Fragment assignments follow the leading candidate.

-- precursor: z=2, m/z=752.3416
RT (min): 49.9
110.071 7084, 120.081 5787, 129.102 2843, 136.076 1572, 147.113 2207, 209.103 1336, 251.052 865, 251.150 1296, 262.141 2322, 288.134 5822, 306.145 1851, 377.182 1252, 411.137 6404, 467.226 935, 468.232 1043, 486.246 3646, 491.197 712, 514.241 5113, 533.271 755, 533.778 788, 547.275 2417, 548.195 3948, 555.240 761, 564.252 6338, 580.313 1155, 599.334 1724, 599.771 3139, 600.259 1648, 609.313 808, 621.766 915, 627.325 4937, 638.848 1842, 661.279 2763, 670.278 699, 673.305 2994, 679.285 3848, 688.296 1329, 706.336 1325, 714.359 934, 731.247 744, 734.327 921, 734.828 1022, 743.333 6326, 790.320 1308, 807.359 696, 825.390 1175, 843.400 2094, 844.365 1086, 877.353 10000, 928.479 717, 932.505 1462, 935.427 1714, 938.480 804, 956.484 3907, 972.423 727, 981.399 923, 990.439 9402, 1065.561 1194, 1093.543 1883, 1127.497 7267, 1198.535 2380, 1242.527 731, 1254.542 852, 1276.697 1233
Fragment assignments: 110.071: imm. H, 120.081: imm. F, 129.102: y1-H2O, 147.113: y1, 209.103: int. AH, 251.150: int. HL, 262.141: y2, 288.134: b3-H2O, 306.145: b3, 377.182: b4, 411.137: y3, 467.226: int. HLSE, 486.246: a5, 514.241: b5, 547.275: b10^2, 548.195: y4, 564.252: y9^2, 599.334: a6, 599.771: y10^2, 609.313: b6-H2O, 627.325: b6, 661.279: y5, 670.278: b12-H2O^2, 673.305: y11^2, 679.285: b12^2, 714.359: b7, 743.333: precursor-H2O^2, 790.320: y6, 825.390: b8-H2O, 843.400: b8, 877.353: y7, 938.480: b9-H2O, 956.484: b9, 972.423: y8-H2O, 990.439: y8, 1093.543: b10, 1127.497: y9, 1198.535: y10
First choice: GTFAHLSELHC(mmts)DK (confidence 0.99)
PTMs: methylthio (MMTS) blocking on C11 | Formula: C64H98N18O20S2 | Matched intensity: 82% | Cleavages seen: 11 of 12 | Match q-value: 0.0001

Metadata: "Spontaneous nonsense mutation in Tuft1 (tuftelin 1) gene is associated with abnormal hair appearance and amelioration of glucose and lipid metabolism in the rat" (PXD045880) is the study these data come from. The biological source of the sample is Rattus norvegicus. Peptides were produced with trypsin as the protease. How were the spectra acquired? On Orbitrap Exploris 480, using HCD.